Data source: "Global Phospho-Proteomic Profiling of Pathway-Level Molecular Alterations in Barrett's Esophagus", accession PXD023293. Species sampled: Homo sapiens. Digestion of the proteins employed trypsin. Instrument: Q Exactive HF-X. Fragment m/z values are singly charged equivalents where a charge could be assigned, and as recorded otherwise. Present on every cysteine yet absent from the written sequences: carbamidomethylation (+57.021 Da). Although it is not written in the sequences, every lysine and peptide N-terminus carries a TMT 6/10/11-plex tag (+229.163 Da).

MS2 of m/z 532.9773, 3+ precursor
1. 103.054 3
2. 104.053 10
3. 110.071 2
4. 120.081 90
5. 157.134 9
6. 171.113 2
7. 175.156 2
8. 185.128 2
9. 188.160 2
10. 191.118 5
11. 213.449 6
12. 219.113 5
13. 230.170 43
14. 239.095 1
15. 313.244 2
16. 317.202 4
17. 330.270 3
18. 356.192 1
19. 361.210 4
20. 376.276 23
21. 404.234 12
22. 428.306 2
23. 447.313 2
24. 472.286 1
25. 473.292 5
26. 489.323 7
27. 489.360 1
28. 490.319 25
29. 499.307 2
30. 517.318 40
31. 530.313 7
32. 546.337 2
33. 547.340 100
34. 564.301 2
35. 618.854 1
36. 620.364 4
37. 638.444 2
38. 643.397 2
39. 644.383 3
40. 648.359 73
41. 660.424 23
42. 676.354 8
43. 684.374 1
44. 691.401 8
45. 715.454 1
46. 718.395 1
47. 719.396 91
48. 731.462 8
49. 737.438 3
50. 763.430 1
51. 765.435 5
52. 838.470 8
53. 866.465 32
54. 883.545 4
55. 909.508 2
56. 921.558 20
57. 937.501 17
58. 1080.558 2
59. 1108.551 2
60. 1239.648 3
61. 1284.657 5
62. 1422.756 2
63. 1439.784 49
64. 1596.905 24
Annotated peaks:
376.28: y_1
490.32: y_2
547.34: y_3
660.42: y_4
731.46: y_5
317.20: b_1
404.23: b_2
517.32: b_3
648.36: b_4
719.40: b_5
866.47: b_6
937.50: b_7
473.29: y_2-17
530.31: y_3-17
643.40: y_4-17
499.31: b_3-18
489.32: a_3
620.36: a_4
691.40: a_5
838.47: a_6
909.51: a_7
157.13: AI-28 internal
171.11: IG internal
185.13: AI internal
191.12: AF-28 internal
219.11: AF internal
356.19: AIGN internal
104.05: Imm-M
120.08: Imm-F
230.17: whole tag
Peptide candidates:
* SSIMAFAIGNK 99%
PTMs: only the fixed ones
Molecular formula: C66[13C]8H123N15[15N]2O19S
Theoretical neutral mass: 1595.9111 Da
Error: -0.6 ppm